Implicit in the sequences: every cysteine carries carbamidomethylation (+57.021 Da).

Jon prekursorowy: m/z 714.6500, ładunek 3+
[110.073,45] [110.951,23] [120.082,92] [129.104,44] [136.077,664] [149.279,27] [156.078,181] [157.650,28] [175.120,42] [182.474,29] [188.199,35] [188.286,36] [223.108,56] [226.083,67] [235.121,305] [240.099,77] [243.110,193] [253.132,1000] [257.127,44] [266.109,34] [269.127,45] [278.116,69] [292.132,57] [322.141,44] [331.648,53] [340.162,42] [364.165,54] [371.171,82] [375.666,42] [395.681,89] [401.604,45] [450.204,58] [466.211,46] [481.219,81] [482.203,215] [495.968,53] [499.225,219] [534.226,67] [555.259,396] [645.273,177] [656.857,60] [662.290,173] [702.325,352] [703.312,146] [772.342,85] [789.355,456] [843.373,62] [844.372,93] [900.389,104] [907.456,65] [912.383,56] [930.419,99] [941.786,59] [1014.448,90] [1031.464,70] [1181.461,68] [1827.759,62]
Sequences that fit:
* QQNQYQASYNQSFSSQPH, firm
Modified residues: none
Molecular formula: C91H128N28O33
Intensity explained: 81%
Cleavages seen: 10 of 17
From protein: Caprin-1 (CAPRIN1, Q14444)
Position in protein: 537-554
Organism: Homo sapiens
Precursor neutral mass: 2140.928 Da
Residues the ladder does not order: Q6-Y9, N10-Q11, S14-Q16
Annotated peaks: 110.07 [imm. H]; 120.08 [imm. F]; 136.08 [imm. Y]; 156.08 [y1]; 235.12 [y2-18]; 240.10 [b2-17]; 243.11 [QN internal]; 253.13 [y2]; 257.13 [b2]; 269.13 [y5-18(2+)]; 278.12 [YN internal]; 292.13 [QY internal]; 322.14 [ASY internal]; 364.17 [y3-17]; 371.17 [b3]; 450.20 [y8-18(2+)]; 481.22 [b4-18]; 482.20 [b4-17]; 499.23 [b4]; 555.26 [y5]; 645.27 [b5-17]; 662.29 [b5]; 702.33 [y6]; 772.34 [b6-18]; 789.36 [y7]; 843.37 [b7-18]; 844.37 [b7-17]; 900.39 [y8-17]; 930.42 [b8-18]; 1014.45 [y9-17]; 1031.46 [y9]

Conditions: organism=Homo sapiens. The technique used to fragment the peptides was HCD.